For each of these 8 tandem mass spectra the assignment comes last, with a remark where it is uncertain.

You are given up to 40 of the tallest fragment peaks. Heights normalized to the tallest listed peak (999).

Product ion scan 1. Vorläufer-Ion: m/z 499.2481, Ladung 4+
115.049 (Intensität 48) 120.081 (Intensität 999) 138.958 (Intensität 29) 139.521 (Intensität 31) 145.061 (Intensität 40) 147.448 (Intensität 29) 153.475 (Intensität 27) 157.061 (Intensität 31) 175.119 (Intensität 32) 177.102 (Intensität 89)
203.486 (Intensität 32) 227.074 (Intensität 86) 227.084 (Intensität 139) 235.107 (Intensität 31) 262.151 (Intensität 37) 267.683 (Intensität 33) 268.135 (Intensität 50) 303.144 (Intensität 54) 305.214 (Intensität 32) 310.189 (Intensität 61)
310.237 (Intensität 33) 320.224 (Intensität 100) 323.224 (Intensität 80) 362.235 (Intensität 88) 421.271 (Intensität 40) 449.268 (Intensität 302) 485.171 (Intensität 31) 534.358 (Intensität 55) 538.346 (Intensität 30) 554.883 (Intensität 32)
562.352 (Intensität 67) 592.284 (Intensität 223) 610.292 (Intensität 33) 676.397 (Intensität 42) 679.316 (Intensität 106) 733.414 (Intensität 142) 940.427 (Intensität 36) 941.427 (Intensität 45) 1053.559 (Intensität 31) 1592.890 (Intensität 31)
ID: [+304.2071]-GSLGGGFSSGGFSGGS[-18.0106]FSR
Match confidence: possible
Also possible: [+304.2071]-GSLGGGFSSGGFS[-18.0106]GGSFSR (unlikely); [+304.2071]-GSLGGGFSSGGFSGGSFS[-18.0106]R (unlikely)
Positional isomers that this scan does not fully resolve.
Protein: Keratin, type I cytoskeletal 10 (KRT10, P13645) | Protein positions: 41-59
Peak annotations (best match): 120.081 immonium F; 449.268 b2; 592.284 y6; 733.414 b6; 679.316 y7; 362.235 b1; 562.352 b3; 534.358 a3; 268.135 y5^2+; 115.049 int. GG; 676.397 b5; 145.061 int. SG; 421.271 a2; 262.151 y2; 940.427 y10; 305.214 whole tag; 175.119 y1; 235.107 int. FS

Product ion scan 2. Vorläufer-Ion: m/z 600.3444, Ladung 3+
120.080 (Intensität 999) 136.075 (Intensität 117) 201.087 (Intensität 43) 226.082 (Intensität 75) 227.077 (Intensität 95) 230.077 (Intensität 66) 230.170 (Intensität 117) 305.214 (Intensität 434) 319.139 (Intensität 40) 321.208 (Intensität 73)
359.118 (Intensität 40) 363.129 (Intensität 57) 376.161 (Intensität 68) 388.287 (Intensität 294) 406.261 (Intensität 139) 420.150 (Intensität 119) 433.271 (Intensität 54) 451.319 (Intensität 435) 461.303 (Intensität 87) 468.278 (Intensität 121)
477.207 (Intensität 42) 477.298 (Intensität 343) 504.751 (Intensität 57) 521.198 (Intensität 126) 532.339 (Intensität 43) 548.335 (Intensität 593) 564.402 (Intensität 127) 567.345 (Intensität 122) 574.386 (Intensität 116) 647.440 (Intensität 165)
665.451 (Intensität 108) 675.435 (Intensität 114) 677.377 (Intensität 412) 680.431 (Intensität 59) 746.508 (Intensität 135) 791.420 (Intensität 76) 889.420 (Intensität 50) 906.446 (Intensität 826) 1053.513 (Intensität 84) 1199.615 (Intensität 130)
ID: [+304.2071]-TAAENDFVT[-18.0106]LK[+304.2071]
Match confidence: probable
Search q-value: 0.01 | Protein: Keratin, type II cytoskeletal 2 epidermal (KRT2, P35908) | Protein positions: 276-286
Peak annotations: 120.080 immonium F; 906.446 b6; 548.335 b3; 451.319 y1; 305.214 whole tag; 677.377 b4; 477.298 b2; 647.440 y3; 406.261 b1; 746.508 y4; 564.402 y2; 1053.513 b7; 791.420 b5; 230.077 int. ND; 889.420 b6-NH3; 201.087 int. AE; 359.118 int. END

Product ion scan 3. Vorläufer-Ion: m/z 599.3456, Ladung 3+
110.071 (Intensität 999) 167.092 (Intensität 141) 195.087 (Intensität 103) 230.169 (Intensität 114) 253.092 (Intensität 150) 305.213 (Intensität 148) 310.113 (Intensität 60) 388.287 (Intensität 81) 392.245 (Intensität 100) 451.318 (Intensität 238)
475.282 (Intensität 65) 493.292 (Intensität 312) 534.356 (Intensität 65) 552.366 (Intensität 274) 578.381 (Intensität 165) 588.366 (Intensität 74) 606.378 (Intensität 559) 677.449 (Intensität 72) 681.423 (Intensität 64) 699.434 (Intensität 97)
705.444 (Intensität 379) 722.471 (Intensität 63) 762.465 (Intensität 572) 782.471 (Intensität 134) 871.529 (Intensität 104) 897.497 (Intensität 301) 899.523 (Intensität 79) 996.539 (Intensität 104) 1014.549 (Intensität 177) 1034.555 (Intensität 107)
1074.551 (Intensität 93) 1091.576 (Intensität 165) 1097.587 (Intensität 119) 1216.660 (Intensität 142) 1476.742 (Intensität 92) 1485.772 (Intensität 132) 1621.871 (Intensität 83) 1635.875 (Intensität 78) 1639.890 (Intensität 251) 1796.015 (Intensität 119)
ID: [+304.2071]-STLVGHDT[-18.0106]FTK[+304.2071]
Match confidence: probable
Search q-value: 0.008 | Protein: Streptavidin (P22629) | Protein positions: 146-156
Peak annotations: 110.071 immonium H; 762.465 b5; 606.378 b3; 705.444 b4; 493.292 b2; 897.497 y5; 552.366 y2; 451.318 y1; 1014.549 b7; 578.381 a3; 1091.576 y7; 253.092 int. HD; 305.213 whole tag; 167.092 int. GH-CO; 782.471 y4; 1796.015 p; 1097.587 b8; 1034.555 y6; 871.529 a6; 996.539 b7-H2O; 195.087 int. GH; 392.245 b1; 699.434 y3; 1074.551 y7-NH3; 899.523 b6; 588.366 b3-H2O; 677.449 a4; 475.282 b2-H2O; 534.356 y2-H2O; 681.423 y3-H2O; 310.113 int. GHD

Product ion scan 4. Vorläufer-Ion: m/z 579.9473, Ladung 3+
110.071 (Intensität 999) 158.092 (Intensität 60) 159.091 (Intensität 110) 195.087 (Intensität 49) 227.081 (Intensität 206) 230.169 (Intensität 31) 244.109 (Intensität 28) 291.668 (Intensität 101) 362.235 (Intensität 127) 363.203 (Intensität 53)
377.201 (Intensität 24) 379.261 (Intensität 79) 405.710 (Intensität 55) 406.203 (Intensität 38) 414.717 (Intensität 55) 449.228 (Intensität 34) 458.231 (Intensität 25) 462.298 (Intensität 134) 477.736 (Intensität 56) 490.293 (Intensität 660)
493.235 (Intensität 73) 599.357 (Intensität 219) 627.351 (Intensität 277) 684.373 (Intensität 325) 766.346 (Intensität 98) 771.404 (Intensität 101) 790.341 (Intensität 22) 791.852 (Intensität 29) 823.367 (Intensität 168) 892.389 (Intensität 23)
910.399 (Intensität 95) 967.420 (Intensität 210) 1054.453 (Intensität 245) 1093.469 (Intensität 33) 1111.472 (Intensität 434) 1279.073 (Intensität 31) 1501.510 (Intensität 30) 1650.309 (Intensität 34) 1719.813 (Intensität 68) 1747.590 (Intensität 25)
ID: [+304.2071]-GQHGSGSGWSSSSGR
Match confidence: confident
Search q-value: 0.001 | Protein: Hornerin (HRNR, Q86YZ3)
Peak annotations: 110.071 immonium H; 490.293 b2; 1111.472 y12; 684.373 b4; 627.351 b3; 1054.453 y11; 599.357 a3; 967.420 y10; 823.367 y8; 462.298 a2; 362.235 b1; 159.091 immonium W; 771.404 b5; 766.346 y7; 910.399 y9; 493.235 y5; 158.092 y1-NH3; 477.736 b8-H2O^2+; 405.710 b6-H2O^2+; 414.717 b6^2+; 195.087 int. HG; 406.203 y4; 449.228 b7-H2O^2+; 1093.469 y12-H2O; 244.109 int. GW; 458.231 b7^2+; 377.201 b5-H2O^2+; 892.389 y9-H2O

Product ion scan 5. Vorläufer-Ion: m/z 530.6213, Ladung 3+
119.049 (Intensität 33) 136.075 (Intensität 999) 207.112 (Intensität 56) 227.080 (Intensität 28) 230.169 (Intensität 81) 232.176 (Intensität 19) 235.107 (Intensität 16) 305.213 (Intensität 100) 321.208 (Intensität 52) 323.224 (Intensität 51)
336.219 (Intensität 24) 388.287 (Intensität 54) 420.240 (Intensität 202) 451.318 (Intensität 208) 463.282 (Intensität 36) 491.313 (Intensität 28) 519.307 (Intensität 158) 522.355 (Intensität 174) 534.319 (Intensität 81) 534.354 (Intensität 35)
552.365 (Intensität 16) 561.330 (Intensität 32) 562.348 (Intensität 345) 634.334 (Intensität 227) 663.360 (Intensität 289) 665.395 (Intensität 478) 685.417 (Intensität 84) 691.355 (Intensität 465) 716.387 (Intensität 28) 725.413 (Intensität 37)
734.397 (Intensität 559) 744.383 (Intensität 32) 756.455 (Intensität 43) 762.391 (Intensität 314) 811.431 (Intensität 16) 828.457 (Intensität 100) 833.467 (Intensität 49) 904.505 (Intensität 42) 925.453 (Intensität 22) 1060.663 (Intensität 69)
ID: [+304.2071]-DVDGAYMT[-18.0106]K[+304.2071]
Match confidence: likely
Peak annotations: 136.075 immonium Y; 734.397 a5; 665.395 y3; 691.355 b4; 762.391 b5; 663.360 a4; 634.334 b3; 451.318 y1; 420.240 b1; 519.307 b2; 305.213 whole tag; 828.457 y4; 207.112 int. AY-CO; 534.354 y2; 744.383 b5-H2O; 491.313 a2; 925.453 b6; 235.107 int. AY; 811.431 y4-NH3

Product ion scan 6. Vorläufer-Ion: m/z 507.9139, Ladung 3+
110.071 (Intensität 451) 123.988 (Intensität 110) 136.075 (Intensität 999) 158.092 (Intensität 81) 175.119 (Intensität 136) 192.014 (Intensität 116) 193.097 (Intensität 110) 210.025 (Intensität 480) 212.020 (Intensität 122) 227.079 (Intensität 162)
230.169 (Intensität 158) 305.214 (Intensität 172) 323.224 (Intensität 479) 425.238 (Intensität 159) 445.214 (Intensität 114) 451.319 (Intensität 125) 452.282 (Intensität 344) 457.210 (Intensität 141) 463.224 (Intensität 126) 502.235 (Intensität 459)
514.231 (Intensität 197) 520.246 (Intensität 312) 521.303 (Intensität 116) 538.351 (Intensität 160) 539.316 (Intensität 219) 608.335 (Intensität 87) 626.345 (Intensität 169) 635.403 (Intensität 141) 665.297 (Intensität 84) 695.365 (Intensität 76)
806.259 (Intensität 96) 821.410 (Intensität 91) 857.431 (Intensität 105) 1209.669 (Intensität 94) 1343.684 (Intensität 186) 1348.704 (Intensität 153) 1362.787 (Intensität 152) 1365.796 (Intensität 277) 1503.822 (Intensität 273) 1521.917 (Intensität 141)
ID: unknown

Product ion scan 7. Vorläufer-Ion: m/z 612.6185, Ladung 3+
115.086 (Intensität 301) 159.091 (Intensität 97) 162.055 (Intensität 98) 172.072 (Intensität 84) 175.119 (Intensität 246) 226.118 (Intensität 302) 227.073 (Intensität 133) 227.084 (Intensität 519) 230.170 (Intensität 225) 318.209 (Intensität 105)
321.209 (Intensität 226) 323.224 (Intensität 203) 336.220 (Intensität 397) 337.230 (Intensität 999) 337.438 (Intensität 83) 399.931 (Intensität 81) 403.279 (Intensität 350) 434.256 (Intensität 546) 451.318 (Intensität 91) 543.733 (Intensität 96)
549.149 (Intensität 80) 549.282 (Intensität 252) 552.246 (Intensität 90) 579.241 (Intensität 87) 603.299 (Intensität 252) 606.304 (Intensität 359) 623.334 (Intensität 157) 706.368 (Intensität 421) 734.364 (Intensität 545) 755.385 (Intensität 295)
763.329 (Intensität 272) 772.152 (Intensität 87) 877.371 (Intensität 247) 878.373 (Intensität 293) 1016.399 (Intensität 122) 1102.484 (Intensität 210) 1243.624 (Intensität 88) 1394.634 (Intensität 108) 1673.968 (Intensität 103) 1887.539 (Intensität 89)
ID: [+304.2071]-EN[+0.9840]GQPQNC[+57.0215]GGQWR
Match confidence: confident
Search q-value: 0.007 | Protein: Filaggrin-2 (FLG2, Q5D862) | Protein positions: 359-371
Peak annotations: 434.256 b1; 734.364 b4; 706.368 a4; 606.304 b3; 763.329 y6; 603.299 y5; 549.282 b2; 877.371 y7; 175.119 y1; 1102.484 y9; 159.091 immonium W

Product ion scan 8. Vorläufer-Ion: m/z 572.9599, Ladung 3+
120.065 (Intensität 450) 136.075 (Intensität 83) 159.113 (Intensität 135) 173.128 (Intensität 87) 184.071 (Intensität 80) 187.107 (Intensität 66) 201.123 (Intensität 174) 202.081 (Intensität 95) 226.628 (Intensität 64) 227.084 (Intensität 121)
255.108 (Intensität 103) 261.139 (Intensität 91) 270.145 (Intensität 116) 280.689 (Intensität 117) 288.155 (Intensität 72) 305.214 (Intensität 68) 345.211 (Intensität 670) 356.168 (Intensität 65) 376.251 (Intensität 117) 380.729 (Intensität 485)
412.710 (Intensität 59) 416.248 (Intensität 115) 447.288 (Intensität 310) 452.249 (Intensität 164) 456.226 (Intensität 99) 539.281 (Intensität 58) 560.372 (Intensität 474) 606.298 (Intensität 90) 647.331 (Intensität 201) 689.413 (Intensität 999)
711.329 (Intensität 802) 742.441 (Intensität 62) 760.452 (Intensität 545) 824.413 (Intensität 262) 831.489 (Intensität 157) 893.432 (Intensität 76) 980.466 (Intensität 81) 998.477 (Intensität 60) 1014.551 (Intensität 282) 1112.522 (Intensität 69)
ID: [+304.2071]-M[+15.9949]SGDLSSNVTVSVT
Match confidence: confident
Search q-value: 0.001 | Protein: Keratin, type II cytoskeletal 2 epidermal (KRT2, P35908) | Protein positions: 491-504
Peak annotations: 711.329 b4; 120.065 y1; 824.413 b5; 647.331 b4-CH4SO; 201.123 y2-H2O; 452.249 b1; 980.466 b7-H2O; 893.432 b6-H2O; 288.155 y3-H2O; 1112.522 b8; 305.214 whole tag; 998.477 b7; 539.281 b2

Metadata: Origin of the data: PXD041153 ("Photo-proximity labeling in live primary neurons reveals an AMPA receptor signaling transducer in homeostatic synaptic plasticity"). In terms of species, the sample is from Rattus norvegicus. Proteolysis: trypsin. Which instrument? Orbitrap Exploris 480. Multiply charged fragments may be listed at their singly charged m/z, since the data were charge-deconvoluted.